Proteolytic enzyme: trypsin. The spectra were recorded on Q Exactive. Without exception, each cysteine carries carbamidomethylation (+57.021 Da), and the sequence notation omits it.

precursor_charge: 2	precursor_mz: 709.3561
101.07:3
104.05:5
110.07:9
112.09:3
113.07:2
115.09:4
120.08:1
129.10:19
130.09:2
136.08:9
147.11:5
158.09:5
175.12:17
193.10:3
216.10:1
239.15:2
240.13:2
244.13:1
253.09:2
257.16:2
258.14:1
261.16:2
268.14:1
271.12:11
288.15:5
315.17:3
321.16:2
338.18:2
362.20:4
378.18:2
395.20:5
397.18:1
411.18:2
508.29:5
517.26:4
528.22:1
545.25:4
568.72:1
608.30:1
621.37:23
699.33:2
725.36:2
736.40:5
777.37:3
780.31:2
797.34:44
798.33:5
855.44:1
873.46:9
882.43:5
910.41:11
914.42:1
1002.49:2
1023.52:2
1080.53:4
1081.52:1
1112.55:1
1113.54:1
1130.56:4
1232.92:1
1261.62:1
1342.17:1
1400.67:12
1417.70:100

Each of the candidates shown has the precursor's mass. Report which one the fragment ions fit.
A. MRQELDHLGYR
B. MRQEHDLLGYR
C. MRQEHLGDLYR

B.

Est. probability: 99%
Labelled peaks:
101.07: immonium Q
104.05: immonium M
110.07: immonium H
112.09: immonium R-NH3
136.08: immonium Y
158.09: y1-NH3
175.12: y1
253.09: internal-HD
271.12: b2-NH3
288.15: b2
321.16: y2-NH3
338.18: y2
378.18: y3-NH3
395.20: y3
508.29: y4
517.26: a4
528.22: b4-NH3
545.25: b4
621.37: y5
736.40: y6
780.31: b6-NH3
797.34: b6
855.44: y7-H2O
873.46: y7
882.43: a7
910.41: b7
1002.49: y8
1080.53: b9
1112.55: y9-H2O
1113.54: y9-NH3
1130.56: y9
1417.70: prec